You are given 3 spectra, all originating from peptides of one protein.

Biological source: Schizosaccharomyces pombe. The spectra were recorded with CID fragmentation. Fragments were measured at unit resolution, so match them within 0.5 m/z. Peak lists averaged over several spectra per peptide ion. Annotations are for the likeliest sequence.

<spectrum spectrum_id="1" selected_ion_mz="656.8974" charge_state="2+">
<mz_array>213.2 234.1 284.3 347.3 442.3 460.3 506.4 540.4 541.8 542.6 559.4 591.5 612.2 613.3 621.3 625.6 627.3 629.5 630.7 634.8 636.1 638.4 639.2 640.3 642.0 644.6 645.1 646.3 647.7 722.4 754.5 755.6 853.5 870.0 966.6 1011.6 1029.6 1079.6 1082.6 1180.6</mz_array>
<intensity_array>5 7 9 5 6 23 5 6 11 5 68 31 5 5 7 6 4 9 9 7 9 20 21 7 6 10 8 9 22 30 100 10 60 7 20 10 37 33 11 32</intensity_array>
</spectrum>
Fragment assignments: 213.2: b2, 234.1: y2, 284.3: b3, 347.3: y3, 442.3: y4-H2O, 460.3: y4 or b5-H2O, 559.4: y5, 591.5: b6, 647.7: p-H2O++, 722.4: y6, 754.5: b7, 755.6: b7 iso1, 853.5: b8, 966.6: b9, 1011.6: y9-H2O, 1029.6: y9, 1079.6: b10, 1082.6: y10-H2O, 1180.6: b11
Likeliest peptide: LVAPPLYVLLTN (prob. 99%)

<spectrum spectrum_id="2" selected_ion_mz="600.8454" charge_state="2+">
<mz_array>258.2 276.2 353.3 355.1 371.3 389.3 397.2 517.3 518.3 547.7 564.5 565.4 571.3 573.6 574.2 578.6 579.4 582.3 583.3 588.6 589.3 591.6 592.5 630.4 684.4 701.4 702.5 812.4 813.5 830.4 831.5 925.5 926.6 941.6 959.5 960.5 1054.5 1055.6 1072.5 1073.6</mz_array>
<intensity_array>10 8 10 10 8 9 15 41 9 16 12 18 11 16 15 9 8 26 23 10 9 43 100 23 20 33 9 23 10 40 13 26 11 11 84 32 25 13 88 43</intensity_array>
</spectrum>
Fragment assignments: 258.2: y2-H2O, 276.2: y2, 353.3: b3-H2O, 389.3: y3, 517.3: y5, 518.3: y5 iso1, 571.3: b5, 591.6: p-H2O++, 630.4: y6, 684.4: b6, 701.4: y7, 702.5: y7 iso1, 812.4: b8, 813.5: b8 iso1, 830.4: y8, 831.5: y8 iso1, 925.5: b9, 926.6: b9 iso1, 959.5: y9, 960.5: y9 iso1, 1054.5: b10, 1055.6: b10 iso1, 1072.5: y10, 1073.6: y10 iso1
Likeliest peptide: KLEEAIGAIEK (prob. 99%)

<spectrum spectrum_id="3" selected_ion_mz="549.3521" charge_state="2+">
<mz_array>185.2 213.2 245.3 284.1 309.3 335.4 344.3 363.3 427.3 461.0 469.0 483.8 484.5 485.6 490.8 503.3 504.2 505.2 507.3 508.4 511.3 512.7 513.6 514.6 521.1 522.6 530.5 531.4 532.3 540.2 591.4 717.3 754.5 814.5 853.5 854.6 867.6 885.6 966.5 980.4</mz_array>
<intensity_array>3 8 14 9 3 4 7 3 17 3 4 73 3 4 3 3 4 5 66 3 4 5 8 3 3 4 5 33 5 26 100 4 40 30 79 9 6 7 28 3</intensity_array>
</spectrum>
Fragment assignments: 185.2: a2, 213.2: b2, 245.3: y2, 284.1: b3, 344.3: y3, 363.3: b4-H2O, 507.3: y4, 508.4: y4 iso1, 540.2: p-H2O++, 591.4: b6, 754.5: b7, 814.5: y7, 853.5: b8, 854.6: b8 iso1, 867.6: y8-H2O, 885.6: y8, 966.5: b9
Likeliest peptide: LVAPPLYVLL (prob. 99%)

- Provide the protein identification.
  Eukaryotic translation initiation factor 2 subunit alpha (tif211, P56286).

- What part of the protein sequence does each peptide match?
  LVAPPLYVLL (223-232), LVAPPLYVLLTN (223-234), KLEEAIGAIEK (244-254).

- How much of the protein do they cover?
  Coverage: 23 of 306 residues, 8%.